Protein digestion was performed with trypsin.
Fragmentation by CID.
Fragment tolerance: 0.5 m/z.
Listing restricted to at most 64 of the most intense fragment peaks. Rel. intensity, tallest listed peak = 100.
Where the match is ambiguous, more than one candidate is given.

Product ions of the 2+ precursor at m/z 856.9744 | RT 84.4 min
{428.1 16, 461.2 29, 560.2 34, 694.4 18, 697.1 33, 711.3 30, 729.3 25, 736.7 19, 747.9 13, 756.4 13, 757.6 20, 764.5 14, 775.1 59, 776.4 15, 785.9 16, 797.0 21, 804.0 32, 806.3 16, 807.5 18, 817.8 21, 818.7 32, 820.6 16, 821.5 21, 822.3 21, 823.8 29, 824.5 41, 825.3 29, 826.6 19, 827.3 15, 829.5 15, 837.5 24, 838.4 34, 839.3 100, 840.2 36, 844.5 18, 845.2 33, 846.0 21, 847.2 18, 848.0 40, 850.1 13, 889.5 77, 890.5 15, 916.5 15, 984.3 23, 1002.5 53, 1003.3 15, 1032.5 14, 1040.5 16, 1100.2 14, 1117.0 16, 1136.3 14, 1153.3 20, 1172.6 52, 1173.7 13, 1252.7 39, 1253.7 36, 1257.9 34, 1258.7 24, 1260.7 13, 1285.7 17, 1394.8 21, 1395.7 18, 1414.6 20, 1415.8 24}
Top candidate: NAIELGLLDTLVAADGK [very strong, 99%]
Modified residues: none
Chemical formula: C75H129N19O26
Calculated monoisotopic mass: 1711.9356 Da
Error: -0.8 ppm
Intensity explained: 39%
Cleavages seen: 10 of 16
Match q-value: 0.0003
Residues the ladder does not order: N1-A2, G6-L7, D9-T10, D15-K17
Annotated peaks:
461.2 y5
560.2 y6
889.5 y9
1002.5 y10
1172.6 y12
1285.7 y13
1414.6 y14
764.5 y15++
428.1 b4
711.3 b7
824.5 b8
1040.5 b10
1252.7 b12
1394.8 b14
756.4 y8-H2O
694.4 b7-NH3
807.5 b8-NH3
848.0 parent-H2O++
890.5 y9 isotope
1003.3 y10 isotope
1173.7 y12 isotope
1253.7 b12 isotope
1395.7 b14 isotope